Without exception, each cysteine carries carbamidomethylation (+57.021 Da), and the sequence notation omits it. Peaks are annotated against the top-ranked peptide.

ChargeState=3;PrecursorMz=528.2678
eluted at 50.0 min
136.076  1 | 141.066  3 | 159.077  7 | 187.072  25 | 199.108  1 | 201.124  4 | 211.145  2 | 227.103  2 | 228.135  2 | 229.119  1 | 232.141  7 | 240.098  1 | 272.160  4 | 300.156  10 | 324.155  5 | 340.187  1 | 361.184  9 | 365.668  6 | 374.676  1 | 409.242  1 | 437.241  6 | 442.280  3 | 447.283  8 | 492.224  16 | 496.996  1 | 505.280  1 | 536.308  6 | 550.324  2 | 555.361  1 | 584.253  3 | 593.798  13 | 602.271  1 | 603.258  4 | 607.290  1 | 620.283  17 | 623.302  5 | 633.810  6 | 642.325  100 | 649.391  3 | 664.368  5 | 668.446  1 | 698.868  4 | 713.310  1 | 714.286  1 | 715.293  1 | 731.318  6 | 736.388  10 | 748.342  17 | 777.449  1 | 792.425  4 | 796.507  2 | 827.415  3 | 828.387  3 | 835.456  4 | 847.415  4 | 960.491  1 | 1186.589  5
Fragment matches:
159.077	a2
187.072	b2
199.108	internal PE-CO
211.145	internal LP
227.103	internal PE
228.135	internal VQ
232.141	y2
272.160	a3
300.156	b3
324.155	internal PPE
340.187	internal ELP
361.184	y3
365.668	y6-H2O++
374.676	y6++
437.241	internal ELPP
492.224	y4
536.308	internal PPELV
593.798	y10++
602.271	y5-H2O
603.258	y5-NH3
620.283	y5
623.302	b6
633.810	y11-NH3++
642.325	y11++
664.368	internal PPELVQ
698.868	y12++
731.318	y6-NH3
736.388	b7
748.342	y6
835.456	b8
847.415	y7
960.491	y8
1186.589	y10
Best candidate: GELPPELVQQMEGR (high)
Modifications: none | Elemental formula: C67H111N19O23S | Error: -0.3 ppm | Backbone bonds with an ion: 10 of 13 | From protein: Calcineurin-binding protein cabin-1 (CABIN1, Q9Y6J0) | Protein positions: 1166-1179 | Taxon: Homo sapiens

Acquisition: Source species: Homo sapiens. Enzymatic digestion was performed using trypsin. Fragmentation type: HCD.